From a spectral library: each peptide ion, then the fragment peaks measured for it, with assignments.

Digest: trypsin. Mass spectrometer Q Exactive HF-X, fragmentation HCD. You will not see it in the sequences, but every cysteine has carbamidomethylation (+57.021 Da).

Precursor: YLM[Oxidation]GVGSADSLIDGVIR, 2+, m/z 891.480
101.073 , 7
120.083 , 20
129.104 , 13
136.078 , 16 [Y immonium]
147.115 , 7
175.121 , 6 [y1]
183.116 , 7
197.131 , 10
200.142 , 18
205.067 , 7
205.100 , 16
215.142 , 35
228.138 , 12
242.117 , 7
243.138 , 12
249.163 , 8 [a2]
259.148 , 7 [b2-H2O]
277.158 , 7 [b2]
296.165 , 6
304.137 , 10
304.171 , 8
313.192 , 8
316.171 , 6
325.191 , 11
328.168 , 8
362.209 , 17
373.190 , 39
391.203 , 13
397.212 , 7
424.196 , 9 [b3]
431.197 , 8
444.307 , 15
448.227 , 7
461.242 , 6
462.285 , 7
472.262 , 8
481.215 , 7 [b4]
516.290 , 7 [b5-CH4SO]
552.293 , 11
559.329 , 7 [y5]
745.450 , 34
771.944 , 16
799.479 , 16
831.428 , 7
860.472 , 7
872.536 , 8 [y8]
874.449 , 8
882.453 , 8 [precursor-H2O 2+]
961.528 , 12
987.557 , 8 [y9]
996.510 , 9
1031.492 , 6
1058.601 , 7 [y10]
1074.608 , 7
1085.569 , 7
1094.571 , 100
1144.110 , 7
1145.628 , 8 [y11]
1157.621 , 7
1187.625 , 17
1202.654 , 39 [y12]
1221.603 , 6
1358.747 , 11 [y14]
1389.663 , 12
Match confidence: high